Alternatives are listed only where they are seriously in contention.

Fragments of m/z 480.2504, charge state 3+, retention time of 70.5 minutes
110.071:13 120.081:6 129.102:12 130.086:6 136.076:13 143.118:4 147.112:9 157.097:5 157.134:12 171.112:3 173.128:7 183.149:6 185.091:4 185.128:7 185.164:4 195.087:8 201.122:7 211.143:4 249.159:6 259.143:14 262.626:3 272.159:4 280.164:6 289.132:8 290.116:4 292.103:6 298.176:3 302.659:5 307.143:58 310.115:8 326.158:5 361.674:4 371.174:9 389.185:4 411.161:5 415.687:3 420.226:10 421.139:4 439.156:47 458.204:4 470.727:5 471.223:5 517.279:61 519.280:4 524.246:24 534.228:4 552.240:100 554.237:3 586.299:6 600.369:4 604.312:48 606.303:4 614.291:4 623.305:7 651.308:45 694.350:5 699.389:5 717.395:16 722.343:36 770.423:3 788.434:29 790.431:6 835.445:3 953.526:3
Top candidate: HGDEIVALSPIC(cam)K
Probability correct: 99%
Modifications: carbamidomethylation on C12
Formula: C62H103N17O20S
Calculated mass: 1437.7286 Da
Matched intensity: 88%
Cleavages seen: 11 of 12
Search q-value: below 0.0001
Neutral mass: 1437.729 Da
Residues whose order the peaks leave open: H1-G2
Labelled peaks:
110.071,imm(H)
129.102,y1-18
130.086,y1-17
143.118,int. VA-28
147.112,y1
157.097,int. SP-28
157.134,int. AL-28
171.112,int. VA
173.128,int. LS-28
183.149,int. PI-28
185.091,int. SP
185.128,int. AL
195.087,b2
201.122,int. LS
211.143,int. PI
259.143,y4^2
272.159,int. ALS
280.164,int. LSP-18
289.132,y2-18
290.116,y2-17
292.103,b3-18
298.176,int. LSP
302.659,y5^2
307.143,y2
310.115,b3
326.158,b6^2
361.674,b7^2
371.174,int. PIC(cam)
411.161,a4
420.226,y3
439.156,b4
458.204,int. SPIC(cam)
517.279,y4
524.246,a5
534.228,b5-18
552.240,b5
586.299,y5-18
604.312,y5
651.308,b6
694.350,a7
699.389,y6-18
717.395,y6
722.343,b7
770.423,y7-18
788.434,y7

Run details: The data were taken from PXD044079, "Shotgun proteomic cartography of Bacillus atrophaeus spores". Sample species: Bacillus atrophaeus ATCC 9372. Protein cleavage by trypsin. What were the spectra measured on? Q Exactive HF.